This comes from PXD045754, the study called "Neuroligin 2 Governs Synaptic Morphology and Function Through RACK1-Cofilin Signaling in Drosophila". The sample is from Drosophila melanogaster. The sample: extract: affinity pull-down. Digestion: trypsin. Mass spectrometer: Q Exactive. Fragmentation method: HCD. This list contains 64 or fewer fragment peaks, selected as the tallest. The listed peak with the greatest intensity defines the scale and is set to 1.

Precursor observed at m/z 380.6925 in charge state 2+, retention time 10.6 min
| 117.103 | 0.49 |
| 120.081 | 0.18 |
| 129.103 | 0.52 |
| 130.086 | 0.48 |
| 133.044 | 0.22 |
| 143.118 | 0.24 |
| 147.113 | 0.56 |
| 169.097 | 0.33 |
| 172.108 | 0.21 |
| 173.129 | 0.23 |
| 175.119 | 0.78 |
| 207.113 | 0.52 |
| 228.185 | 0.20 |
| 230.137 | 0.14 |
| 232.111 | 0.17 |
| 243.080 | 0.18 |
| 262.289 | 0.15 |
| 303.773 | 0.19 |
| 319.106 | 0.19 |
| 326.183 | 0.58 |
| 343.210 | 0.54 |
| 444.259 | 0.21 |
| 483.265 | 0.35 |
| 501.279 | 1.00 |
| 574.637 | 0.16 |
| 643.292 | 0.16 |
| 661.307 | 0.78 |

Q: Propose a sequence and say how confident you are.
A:
- VC[Carbamidomethyl]GTPAR, very high, 99%

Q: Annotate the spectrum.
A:
133.044	imm C(cam)
169.097	internal-PA
175.119	y1
232.111	a2
319.106	internal-C[Carbamidomethyl]GT
326.183	y3-17
343.210	y3
444.259	y4
483.265	y5-18
501.279	y5
643.292	y6-18
661.307	y6